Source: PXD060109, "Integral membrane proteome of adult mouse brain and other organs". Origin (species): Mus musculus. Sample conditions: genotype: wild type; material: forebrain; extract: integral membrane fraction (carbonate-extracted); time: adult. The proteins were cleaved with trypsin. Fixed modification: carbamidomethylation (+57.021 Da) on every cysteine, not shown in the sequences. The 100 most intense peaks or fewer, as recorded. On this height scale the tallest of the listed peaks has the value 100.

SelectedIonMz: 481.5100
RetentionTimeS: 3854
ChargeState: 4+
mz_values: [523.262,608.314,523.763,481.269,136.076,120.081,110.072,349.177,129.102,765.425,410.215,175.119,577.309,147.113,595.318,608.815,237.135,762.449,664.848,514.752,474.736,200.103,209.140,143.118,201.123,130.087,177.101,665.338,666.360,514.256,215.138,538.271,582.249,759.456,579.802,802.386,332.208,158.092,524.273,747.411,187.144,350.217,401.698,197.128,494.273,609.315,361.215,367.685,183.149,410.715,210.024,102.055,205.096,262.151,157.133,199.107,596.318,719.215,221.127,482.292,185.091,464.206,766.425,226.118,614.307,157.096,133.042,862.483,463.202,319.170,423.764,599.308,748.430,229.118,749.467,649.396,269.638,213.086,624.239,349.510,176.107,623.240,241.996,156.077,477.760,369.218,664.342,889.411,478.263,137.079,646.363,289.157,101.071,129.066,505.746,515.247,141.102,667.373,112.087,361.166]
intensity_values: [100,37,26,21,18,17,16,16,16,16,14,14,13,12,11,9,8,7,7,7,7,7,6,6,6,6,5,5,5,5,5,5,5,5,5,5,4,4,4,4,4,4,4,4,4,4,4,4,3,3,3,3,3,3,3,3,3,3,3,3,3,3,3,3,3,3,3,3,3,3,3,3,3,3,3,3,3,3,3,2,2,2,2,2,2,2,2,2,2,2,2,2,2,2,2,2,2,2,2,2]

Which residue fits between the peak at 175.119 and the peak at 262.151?
The peaks are 87.032 apart, matching serine (S) with residue mass 87.032.

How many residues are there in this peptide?
17 residues.

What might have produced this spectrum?
HVLSGTLGIPEHTYRSR (0.99)

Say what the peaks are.
y1+	175.12
y2+	262.15
y6++	410.22
y7++	474.74
y8++	523.26
y8+++	349.18
y9++	579.80
y10++	608.31
b2+	237.14
b3+	350.22
b5+	494.27
b6+	595.32
b8+	765.43
y1-NH3+	158.09
y5-NH3+	665.34
y6-NH3++	401.70
y8-H2O++	514.26
y8-NH3++	514.75
y10-H2O++	599.31
b3-H2O+	332.21
b6-H2O+	577.31
b6-H2O++	289.16
b8-H2O+	747.41
a2+	209.14
internal-TL-CO	187.14
internal-TL-H2O	197.13
internal-LS	201.12
internal-TL	215.14
imm. E	102.06
imm. H	110.07
imm. R-NH3	112.09
imm. Y	136.08
imm. Y 13C	137.08
y8+++ 13C	349.51
y6++ 13C	410.72
y8++ 13C	523.76
b6+ 13C	596.32
y10++ 13C	608.82
y10++ 13C2	609.32
b8+ 13C	766.43

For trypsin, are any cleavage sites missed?
Yes; the enzyme missed 1, after R15.